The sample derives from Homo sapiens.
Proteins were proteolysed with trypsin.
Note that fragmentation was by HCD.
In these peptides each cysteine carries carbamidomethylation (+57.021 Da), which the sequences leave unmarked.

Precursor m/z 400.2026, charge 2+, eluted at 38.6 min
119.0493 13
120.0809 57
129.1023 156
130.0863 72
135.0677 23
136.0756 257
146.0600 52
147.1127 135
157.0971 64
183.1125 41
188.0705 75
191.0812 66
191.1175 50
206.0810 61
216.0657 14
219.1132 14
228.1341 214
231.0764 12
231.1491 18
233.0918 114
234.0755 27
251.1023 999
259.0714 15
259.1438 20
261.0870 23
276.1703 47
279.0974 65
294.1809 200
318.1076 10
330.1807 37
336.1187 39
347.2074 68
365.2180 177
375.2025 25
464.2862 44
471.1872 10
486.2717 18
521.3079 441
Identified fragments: 147.1127 (y1) | 294.1809 (y2) | 365.2180 (y3) | 464.2862 (y4) | 521.3079 (y5) | 279.0974 (b2) | 336.1187 (b3) | 129.1023 (y1-H2O) | 130.0863 (y1-NH3) | 276.1703 (y2-H2O) | 347.2074 (y3-H2O) | 261.0870 (b2-H2O) | 318.1076 (b3-H2O) | 251.1023 (a2) | 157.0971 (int(GV)) | 191.1175 (int(AF-CO)) | 219.1132 (int(AF)) | 228.1341 (int(GVA)) | 375.2025 (int(GVAF)) | 120.0809 (imm(F)) | 136.0756 (imm(Y))
Proposed sequence: DYGVAFK
Confidence: very high
Other contenders: n/a
Modified residues: none | Theoretical neutral mass: 798.3912 Da | Error: -0.7 ppm | Backbone bonds with an ion: 5 of 6 | Protein's organism: Homo sapiens | Residues the ladder does not order: D1-Y2